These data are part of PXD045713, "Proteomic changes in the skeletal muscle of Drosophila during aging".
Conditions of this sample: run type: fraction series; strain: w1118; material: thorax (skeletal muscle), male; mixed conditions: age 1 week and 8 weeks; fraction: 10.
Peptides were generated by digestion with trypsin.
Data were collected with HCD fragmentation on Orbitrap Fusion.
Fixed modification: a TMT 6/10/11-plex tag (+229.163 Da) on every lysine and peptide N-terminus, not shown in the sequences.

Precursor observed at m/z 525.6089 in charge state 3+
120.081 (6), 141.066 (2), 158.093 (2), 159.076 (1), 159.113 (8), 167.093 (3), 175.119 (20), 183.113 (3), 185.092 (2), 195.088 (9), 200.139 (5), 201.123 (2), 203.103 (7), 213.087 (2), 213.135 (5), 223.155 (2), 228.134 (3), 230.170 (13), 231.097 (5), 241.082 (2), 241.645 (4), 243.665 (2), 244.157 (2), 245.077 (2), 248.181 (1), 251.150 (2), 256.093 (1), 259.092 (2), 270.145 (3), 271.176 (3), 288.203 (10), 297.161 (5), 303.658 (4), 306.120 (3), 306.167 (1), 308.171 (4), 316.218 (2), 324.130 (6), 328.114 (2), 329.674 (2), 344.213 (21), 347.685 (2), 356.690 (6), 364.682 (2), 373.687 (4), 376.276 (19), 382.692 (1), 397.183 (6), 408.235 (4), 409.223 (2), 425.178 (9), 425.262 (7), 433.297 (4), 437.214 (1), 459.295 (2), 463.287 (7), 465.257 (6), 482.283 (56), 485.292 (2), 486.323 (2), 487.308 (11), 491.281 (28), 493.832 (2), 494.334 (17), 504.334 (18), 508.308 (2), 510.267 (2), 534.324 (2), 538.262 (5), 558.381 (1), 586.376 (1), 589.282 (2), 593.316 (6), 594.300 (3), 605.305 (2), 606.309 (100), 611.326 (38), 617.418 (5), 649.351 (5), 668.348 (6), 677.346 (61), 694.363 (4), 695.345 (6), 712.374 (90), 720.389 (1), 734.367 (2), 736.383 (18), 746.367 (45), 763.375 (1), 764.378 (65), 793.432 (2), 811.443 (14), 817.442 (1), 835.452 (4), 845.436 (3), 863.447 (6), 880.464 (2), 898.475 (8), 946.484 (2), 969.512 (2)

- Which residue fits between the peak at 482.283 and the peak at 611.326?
  The observed gap, 129.043, agrees with the residue mass of glutamate (E), 129.043.

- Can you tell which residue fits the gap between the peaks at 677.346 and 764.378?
  For a gap of 87.032, the match is serine (S), with residue mass 87.032.

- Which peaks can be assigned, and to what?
  y1 +R = 175.12, y2 +I = 288.20, y3 +H = 425.26, y3(2+) = 213.14, y4 +G = 482.28, y4(2+) = 241.65, y5 +E = 611.33, y5(2+) = 306.17, y6 +T = 712.37, y6(2+) = 356.69, y7 +V = 811.44, y8 +S = 898.48, y9 +A = 969.51, b1 +N = 344.21, b2 +F = 491.28, b3 +D = 606.31, b4 +A = 677.35, b5 +S = 764.38, b6 +V = 863.45, y1-NH3 = 158.09, y2-NH3 = 271.18, y3-NH3 = 408.24, y4-NH3 = 465.26, y5-H2O = 593.32, y5-NH3 = 594.30, y5-H2O(2+) = 297.16, y6-H2O = 694.36, y6-NH3 = 695.35, y6-H2O(2+) = 347.69, y7-H2O = 793.43, y8-H2O = 880.46, b3-NH3 = 589.28, b5-H2O = 746.37, b6-H2O = 845.44, b7-H2O = 946.48, a1 = 316.22, a2 = 463.29, a4 = 649.35, a5 = 736.38, a6 = 835.45, AS-H2O internal = 141.07, AS internal = 159.08, GH-CO internal = 167.09, VT-H2O internal = 183.11, GH internal = 195.09, VT internal = 201.12, TE-CO internal = 203.10, TE-H2O internal = 213.09, HI-CO internal = 223.16, TE internal = 231.10, HI internal = 251.15, EGH-H2O internal = 306.12, GHI internal = 308.17, EGH internal = 324.13, TEGH internal = 425.18, EGHI internal = 437.21, F immonium = 120.08, tag ion = 230.17

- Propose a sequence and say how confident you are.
  NFDASVTEGHIR
Estimated probability: 0.99

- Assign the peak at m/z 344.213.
  The peak at m/z 344.213 is the ion b1, which here means the first residue (N), charge 1+.

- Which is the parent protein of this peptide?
  Cathepsin B, isoform A (CtsB, Q9VY87), residues 44 to 55.